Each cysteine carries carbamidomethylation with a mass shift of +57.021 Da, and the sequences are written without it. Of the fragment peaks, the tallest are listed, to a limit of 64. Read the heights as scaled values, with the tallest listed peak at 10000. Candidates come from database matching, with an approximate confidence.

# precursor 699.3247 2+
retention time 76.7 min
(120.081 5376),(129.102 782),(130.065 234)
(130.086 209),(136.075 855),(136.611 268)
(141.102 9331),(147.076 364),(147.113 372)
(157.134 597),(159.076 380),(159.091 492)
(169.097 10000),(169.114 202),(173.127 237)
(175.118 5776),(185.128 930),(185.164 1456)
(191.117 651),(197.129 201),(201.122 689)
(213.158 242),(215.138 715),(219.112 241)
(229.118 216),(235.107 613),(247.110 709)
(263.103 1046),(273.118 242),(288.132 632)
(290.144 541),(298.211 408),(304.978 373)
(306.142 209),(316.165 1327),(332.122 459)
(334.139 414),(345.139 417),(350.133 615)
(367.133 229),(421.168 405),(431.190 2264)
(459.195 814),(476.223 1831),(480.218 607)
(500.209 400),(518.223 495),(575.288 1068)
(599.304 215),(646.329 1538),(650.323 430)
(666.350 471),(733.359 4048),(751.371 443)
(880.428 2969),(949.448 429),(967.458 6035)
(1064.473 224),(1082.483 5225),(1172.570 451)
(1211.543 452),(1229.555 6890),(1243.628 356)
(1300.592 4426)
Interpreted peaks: 120.081 immonium F, 141.102 a2, 159.076 int(SA), 159.091 immonium W, 169.097 b2, 175.118 y1, 191.117 int(AF-CO), 219.112 int(AF), 235.107 int(SF), 263.103 int(FD), 273.118 y2-NH3, 288.132 int(FSA-H2O), 290.144 y2, 306.142 int(FSA), 316.165 b3, 332.122 int(FDS-H2O), 334.139 int(AFD), 350.133 int(FDS), 421.168 int(AFDS), 431.190 b4, 459.195 y3-NH3, 476.223 y3, 500.209 b5-H2O, 518.223 b5, 575.288 y4, 646.329 y5, 733.359 y6, 880.428 y7, 949.448 y8-H2O, 967.458 y8, 1064.473 y9-H2O, 1082.483 y9, 1211.543 y10-H2O, 1229.555 y10, 1300.592 y11
Sequence: PAFDSFSAVWDR
How sure: very strong, 99%
Intensity explained: 85%
Protein's organism: Mus musculus

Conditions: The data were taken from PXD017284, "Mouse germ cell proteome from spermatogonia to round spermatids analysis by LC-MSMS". Biological source: Mus musculus. Sample details: material: male germ cells; fraction: fraction 3. The sample was digested using trypsin. The fragmentation method was HCD, and the measurements were made on Q Exactive HF.